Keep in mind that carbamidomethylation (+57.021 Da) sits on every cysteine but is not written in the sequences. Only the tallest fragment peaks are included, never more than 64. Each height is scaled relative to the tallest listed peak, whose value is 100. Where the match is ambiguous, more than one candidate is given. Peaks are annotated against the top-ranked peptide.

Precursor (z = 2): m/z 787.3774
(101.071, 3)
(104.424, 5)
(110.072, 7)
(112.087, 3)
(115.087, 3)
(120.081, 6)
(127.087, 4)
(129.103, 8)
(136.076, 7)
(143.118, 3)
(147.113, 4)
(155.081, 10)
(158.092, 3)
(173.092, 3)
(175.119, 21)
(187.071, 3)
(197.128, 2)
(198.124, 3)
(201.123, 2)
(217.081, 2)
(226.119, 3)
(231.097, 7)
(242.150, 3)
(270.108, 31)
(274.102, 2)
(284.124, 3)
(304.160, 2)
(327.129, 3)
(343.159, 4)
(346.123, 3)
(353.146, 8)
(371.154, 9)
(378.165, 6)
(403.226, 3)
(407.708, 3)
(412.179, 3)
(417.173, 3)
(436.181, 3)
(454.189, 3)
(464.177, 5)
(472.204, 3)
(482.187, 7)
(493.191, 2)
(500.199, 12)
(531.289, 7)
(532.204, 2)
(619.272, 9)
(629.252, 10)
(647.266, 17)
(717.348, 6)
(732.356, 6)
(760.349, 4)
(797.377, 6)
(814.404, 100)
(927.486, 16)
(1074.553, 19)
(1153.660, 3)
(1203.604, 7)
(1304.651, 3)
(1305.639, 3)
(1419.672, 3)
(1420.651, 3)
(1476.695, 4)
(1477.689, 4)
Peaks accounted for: y1 175.119, y2 304.160, y3 403.226, y4 531.289, y6 717.348, y7 814.404, y7^2 407.708, y8 927.486, y9 1074.553, y10 1203.604, y11 1304.651, y12 1419.672, y13 1476.695, b2 155.081, b3 270.108, b4 371.154, b5 500.199, b6 647.266, b7 760.349, y1-NH3 158.092, y7-NH3 797.377, b4-H2O 353.146, b5-H2O 482.187, b6-H2O 629.252, a2 127.087, a4 343.159, a5 472.204, a6 619.272, a7 732.356, int(GE) 187.071, int(DT) 217.081, int(TE) 231.097, int(GDT) 274.102, int(PGE) 284.124, int(DTE) 346.123, int(TEF) 378.165, int(PGEQ) 412.179, int(DTEF) 493.191, imm Q 101.071, imm R-NH3 112.087, imm F 120.081, y13 iso1 1477.689
Top hit: PGDTEFIPGEQVER
Confidence in the match: confident, 99%
Precursor mass error: -1.1 ppm; Matched intensity: 83%; Protein match: DNA-directed RNA polymerase subunit beta' (rpoC, Q7WRD8); Species: Bordetella bronchiseptica; Cleavage: one end was not made by the enzyme; Order not shown by the fragments: G9-E10

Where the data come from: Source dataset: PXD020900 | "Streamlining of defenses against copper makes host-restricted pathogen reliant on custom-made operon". Source species: Bordetella bronchiseptica. The sample: material: cells; medium: Stainer-Scholte medium. Protein digestion was performed with trypsin. Instrument = Q Exactive.